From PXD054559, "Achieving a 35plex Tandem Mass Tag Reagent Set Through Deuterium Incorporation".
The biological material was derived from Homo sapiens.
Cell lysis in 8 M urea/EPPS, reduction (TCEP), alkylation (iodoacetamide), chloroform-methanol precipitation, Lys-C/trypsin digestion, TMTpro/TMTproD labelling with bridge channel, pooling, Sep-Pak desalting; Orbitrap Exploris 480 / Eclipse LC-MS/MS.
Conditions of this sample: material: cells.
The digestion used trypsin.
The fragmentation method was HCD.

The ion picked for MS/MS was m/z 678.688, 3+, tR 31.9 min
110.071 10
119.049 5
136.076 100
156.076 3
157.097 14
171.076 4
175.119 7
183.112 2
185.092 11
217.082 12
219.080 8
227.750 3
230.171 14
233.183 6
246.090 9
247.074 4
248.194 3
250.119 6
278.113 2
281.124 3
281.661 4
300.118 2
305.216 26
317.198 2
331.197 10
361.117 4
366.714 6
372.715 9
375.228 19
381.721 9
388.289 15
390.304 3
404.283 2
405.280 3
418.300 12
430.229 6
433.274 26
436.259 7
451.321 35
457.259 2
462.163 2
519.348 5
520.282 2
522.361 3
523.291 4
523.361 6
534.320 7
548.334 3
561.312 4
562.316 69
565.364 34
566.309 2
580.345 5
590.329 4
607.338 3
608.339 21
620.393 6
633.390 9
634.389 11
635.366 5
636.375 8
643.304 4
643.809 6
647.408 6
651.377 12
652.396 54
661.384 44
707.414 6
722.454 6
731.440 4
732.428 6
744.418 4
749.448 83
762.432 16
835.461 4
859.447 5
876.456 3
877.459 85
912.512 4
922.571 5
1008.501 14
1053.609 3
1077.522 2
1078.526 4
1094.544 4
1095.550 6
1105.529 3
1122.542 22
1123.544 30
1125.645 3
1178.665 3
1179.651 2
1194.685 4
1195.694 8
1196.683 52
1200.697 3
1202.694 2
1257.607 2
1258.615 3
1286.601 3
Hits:
  (+304.21)-QEVTDMNYPSNK(+304.21) [very strong, 99%]
Modified residues: a TMTpro tag on the N-terminus and a TMTpro tag on K12
Explained intensity: 68%
Cleavages seen: 11 of 11
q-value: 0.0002
Protein's organism: Homo sapiens
Neutral mass: 2033.042 Da
Order taken from the database: none
Explained peaks: {"136.076": "imm(Y)", "157.097": "int. PS-CO", "185.092": "int. PS", "217.082": "int. TD", "219.080": "int. DM-CO", "246.090": "int. MN", "247.074": "int. DM", "250.119": "int. NY-CO", "278.113": "int. NY", "305.216": "whole tag", "361.117": "int. DMN", "366.714": "y4-NH3++", "375.228": "y4++", "405.280": "a1", "433.274": "b1", "451.321": "y1", "462.163": "int. TDMN", "534.320": "a2", "548.334": "y2-NH3", "562.316": "b2", "565.364": "y2", "633.390": "a3", "634.389": "y3-H2O", "635.366": "y3-NH3", "652.396": "y3", "661.384": "b3", "731.440": "y4-H2O", "732.428": "y4-NH3", "744.418": "b4-H2O", "749.448": "y4", "762.432": "b4", "859.447": "b5-H2O", "877.459": "b5", "912.512": "y5", "1008.501": "b6", "1094.544": "a7", "1122.542": "b7", "1123.544": "b7 isotope"}